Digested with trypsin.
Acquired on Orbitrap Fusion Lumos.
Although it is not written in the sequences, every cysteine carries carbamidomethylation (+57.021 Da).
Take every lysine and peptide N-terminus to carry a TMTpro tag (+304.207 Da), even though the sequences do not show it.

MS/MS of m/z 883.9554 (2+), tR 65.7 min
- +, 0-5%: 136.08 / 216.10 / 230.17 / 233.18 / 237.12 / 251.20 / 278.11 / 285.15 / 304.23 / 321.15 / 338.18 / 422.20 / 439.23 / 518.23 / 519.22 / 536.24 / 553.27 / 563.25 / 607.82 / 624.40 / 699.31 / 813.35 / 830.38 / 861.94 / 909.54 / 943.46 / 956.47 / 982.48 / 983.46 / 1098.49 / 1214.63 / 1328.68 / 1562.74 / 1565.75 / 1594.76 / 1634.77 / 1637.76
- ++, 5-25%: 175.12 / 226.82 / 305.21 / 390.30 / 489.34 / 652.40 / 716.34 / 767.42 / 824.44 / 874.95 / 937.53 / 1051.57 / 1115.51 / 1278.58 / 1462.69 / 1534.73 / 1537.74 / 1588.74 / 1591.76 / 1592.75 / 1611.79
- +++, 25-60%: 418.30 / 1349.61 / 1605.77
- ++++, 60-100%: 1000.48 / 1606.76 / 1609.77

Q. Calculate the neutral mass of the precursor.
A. A neutral mass of 1765.896 Da follows from (m/z − 1.00728) × 2.

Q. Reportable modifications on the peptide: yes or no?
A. No modifications to list.

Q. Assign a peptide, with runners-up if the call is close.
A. LAYDGLNYNTYR (99%)

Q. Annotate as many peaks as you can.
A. {"136.08": "Imm-Y", "175.12": "y1", "216.10": "int(NT)", "278.11": "int(NY)", "285.15": "int(GLN)", "305.21": "whole tag", "321.15": "y2-NH3", "338.18": "y2", "390.30": "a1", "418.30": "b1", "422.20": "y3-NH3", "439.23": "y3", "489.34": "b2", "536.24": "y4-NH3", "553.27": "y4", "624.40": "a3", "652.40": "b3", "699.31": "y5-NH3", "716.34": "y5", "767.42": "b4", "813.35": "y6-NH3", "824.44": "b5", "830.38": "y6", "874.95": "precursor-H2O^2+", "909.54": "a6", "937.53": "b6", "943.46": "y7", "982.48": "y8-H2O", "983.46": "y8-NH3", "1000.48": "y8", "1051.57": "b7", "1098.49": "y9-NH3", "1115.51": "y9", "1214.63": "b8", "1278.58": "y10", "1328.68": "b9", "1349.61": "y11"}

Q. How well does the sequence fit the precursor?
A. The error is +0.1 ppm relative to the theoretical m/z of 883.9553.

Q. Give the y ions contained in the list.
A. y1, y2, y3, y4, y5, y6, y7, y8, y9, y10 and y11.

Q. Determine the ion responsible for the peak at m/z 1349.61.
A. Ion: y11. m/z: 1349.61. Corresponds to the last 11 residues (AYDGLNYNTYR), charge 1+.